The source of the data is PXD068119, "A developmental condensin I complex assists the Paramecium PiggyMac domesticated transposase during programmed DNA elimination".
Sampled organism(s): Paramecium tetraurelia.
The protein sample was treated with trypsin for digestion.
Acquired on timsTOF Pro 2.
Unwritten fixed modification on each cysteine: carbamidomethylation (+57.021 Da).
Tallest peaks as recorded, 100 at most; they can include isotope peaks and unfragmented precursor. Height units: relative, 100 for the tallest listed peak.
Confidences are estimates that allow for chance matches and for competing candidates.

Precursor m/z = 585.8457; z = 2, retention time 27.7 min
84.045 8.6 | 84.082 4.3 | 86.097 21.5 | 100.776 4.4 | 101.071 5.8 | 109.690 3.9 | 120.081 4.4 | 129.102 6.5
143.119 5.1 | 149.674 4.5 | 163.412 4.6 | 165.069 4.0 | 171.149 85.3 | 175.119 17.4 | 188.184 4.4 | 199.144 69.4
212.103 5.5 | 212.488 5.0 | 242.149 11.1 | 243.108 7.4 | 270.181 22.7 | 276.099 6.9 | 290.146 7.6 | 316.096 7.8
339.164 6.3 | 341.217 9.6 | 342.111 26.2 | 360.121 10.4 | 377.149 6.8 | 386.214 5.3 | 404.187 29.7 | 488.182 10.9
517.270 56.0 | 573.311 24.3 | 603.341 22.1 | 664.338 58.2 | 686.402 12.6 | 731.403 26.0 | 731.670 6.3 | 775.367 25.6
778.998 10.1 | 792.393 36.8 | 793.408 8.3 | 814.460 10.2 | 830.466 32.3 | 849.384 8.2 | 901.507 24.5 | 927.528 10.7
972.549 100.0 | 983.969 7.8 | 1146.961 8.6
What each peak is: y9 at 972.549, a2 at 171.149, b2 at 199.144, y7 at 830.466, y6 at 731.403, y8 at 901.507, b3 at 270.181, y5 at 603.341, imm(L/I) at 86.097, int(LQ) at 242.149, b4 at 341.217, imm(Q-NH3) at 84.045, y1-H2O at 129.102, imm(Q) at 101.071, imm(K-NH3) at 84.082
Possible identities:
#1 VVAAVQTNLQK: firm
Modifications: none
Share of listed intensity explained: 49%
Bond coverage: 5 of 10
Probably co-isolated: ETM(ox)QFLNDR (2+), giving y1 at 175.119, y2 at 290.146, y3 at 404.187, y4 at 517.270, y5 at 664.338, y6 at 792.393